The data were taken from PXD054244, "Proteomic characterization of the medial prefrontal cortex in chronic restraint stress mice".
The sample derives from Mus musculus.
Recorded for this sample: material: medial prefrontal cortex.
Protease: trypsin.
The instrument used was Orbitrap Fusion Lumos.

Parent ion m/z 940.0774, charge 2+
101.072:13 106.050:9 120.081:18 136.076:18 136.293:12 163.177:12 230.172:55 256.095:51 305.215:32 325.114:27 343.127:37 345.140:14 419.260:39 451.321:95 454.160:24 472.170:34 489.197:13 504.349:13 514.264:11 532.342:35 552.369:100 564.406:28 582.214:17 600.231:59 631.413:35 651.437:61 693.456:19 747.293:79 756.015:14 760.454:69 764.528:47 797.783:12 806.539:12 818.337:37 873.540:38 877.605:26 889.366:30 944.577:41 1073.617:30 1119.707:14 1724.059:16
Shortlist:
1) (+304.21)-NLVELAELELK(+304.21), probability 99%
PTMs: a TMTpro tag on the N-terminus and a TMTpro tag on K11 | Chemical formula: C73[13C]14H149N15[15N]4O25 | Theoretical neutral mass: 1878.1323 Da | Intensity explained: 37% | Cleavages seen: 10 of 10 | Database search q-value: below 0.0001 | From protein: Sorting nexin-6 (Snx6, Q6P8X1) | Position in protein: 376-386 | Protein's organism: Mus musculus | Measured neutral mass: 1878.140 Da | Order not fixed by the main ion series: none
Marked peaks: 451.321 = y_1 | 564.406 = y_2 | 693.456 = y_3 | 806.539 = y_4 | 1119.707 = y_7 | 419.260 = b_1 | 532.342 = b_2 | 631.413 = b_3 | 760.454 = b_4 | 873.540 = b_5 | 944.577 = b_6 | 1073.617 = b_7 | 504.349 = a_2 | 305.215 = tag ion